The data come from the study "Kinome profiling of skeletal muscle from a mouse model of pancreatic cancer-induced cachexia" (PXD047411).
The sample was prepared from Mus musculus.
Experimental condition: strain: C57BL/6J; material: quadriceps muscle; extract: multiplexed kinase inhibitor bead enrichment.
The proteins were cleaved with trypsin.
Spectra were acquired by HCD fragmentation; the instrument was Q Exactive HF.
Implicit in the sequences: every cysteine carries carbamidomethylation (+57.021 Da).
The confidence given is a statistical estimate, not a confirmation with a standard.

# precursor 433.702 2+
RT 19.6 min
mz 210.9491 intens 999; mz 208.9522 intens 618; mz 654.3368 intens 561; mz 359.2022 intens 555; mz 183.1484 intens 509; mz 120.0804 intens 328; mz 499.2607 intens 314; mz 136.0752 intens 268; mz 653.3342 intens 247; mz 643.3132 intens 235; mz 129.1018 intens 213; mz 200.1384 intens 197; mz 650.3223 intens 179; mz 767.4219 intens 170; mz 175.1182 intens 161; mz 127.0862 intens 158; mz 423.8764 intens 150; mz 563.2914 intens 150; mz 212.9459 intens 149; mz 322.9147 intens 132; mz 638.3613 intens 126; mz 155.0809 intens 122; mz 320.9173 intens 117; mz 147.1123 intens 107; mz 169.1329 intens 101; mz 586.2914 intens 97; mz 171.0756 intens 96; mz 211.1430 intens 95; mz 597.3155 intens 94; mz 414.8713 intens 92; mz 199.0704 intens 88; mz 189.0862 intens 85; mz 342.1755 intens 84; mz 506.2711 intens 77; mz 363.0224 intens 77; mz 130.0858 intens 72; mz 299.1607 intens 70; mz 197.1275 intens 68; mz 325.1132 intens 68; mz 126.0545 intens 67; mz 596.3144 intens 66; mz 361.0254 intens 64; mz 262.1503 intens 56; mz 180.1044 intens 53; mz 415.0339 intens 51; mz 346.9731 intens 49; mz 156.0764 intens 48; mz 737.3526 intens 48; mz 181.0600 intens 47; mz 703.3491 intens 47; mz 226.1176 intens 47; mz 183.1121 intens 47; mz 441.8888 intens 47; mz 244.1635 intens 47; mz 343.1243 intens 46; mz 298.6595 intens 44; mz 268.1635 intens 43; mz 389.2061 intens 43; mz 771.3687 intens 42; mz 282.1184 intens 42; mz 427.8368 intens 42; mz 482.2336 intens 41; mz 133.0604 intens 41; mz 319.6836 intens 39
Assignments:
- y1, 175.1182
- y2, 262.1503
- y3, 359.2022
- y4, 506.2711
- y5, 563.2914
- y6, 650.3223
- y7, 737.3526
- y3-NH3, 342.1755
- b2-H2O, 199.0704
- b4-H2O, 343.1243
- a2, 189.0862
- immonium F, 120.0804
Rank 1: ESSGFPSR
Assignment confidence: 0.99
Elemental formula: C36H55N11O14
Share of listed intensity explained: 20%
Species: Mus musculus
Observed mass: 865.389 Da